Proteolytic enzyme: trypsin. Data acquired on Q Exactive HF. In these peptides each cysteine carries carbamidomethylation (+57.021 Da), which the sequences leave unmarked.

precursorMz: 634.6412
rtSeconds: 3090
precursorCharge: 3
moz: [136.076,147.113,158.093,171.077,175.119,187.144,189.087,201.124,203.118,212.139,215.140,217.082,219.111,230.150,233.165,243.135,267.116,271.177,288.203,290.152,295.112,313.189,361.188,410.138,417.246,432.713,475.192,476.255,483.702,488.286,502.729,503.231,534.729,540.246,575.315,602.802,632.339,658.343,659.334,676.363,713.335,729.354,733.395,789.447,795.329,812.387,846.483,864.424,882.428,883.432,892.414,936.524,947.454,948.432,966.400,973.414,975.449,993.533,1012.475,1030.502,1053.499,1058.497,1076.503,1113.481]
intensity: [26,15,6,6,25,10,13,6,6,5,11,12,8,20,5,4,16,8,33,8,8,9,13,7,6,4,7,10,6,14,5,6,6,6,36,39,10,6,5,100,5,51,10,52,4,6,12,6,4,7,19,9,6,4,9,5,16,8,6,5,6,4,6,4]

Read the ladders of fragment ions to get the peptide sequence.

The neutral mass of the precursor (m/z 634.6412, 3+) is 1900.902 Da.

y ladder, starting at 19.018 for water plus a proton, read from the C-terminus:
y1 175.119: +156.101 = R
y2 288.203: +113.084 = L/I
y3 417.246: +129.043 = E
y4 488.286: +71.040 = A
y5 575.315: +87.029 = S
y6 676.363: +101.048 = T
y7 789.447: +113.084 = L/I
y8 936.524: +147.077 = F
y9 993.533: +57.009 = G
Mass difference, last y ion to MH+: 908.38 = a gap, left open

b series, N-terminal end first, starting from the mass of a proton (1.007):
b2 295.112: +294.105 = a gap (could be F + M(+15.99), or M + Y, in either order)
b3 410.138: +115.026 = D
b? 795.329: +385.191 = a gap, left open
b? 966.400: +171.071 = a gap (could be G + N, in either order)

Between the cleavages of b 795.329 and y 993.533, by the precursor mass: 114.05 = N

Result: [294.105]D[385.191]NGFLTSAELR, incomplete where a mass is shown. Each L may be isoleucine.

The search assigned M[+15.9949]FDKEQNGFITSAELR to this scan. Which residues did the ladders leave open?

M[+15.9949]F weighs 294.104, for the gap of 294.105.
KEQ weighs 385.196, for the gap of 385.191.
Peptide mass: 1900.899 Da (calculated).

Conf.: 0.99
Ion assignments: y1-NH3 (158.093), int(TS-H2O) (171.077), y1 (175.119), int(IT-CO) (187.144), int(TS) (189.087), int(IT) (215.140), int(EL) (243.135), a2 (267.116), y2-NH3 (271.177), y2 (288.203), b2 (295.112), b3 (410.138), y3 (417.246), b8-NH3²⁺ (475.192), b8²⁺ (483.702), y4 (488.286), y5 (575.315), y6-NH3 (659.334), y6 (676.363), y7 (789.447), b6 (795.329), y8 (936.524), b8 (966.400), y9 (993.533)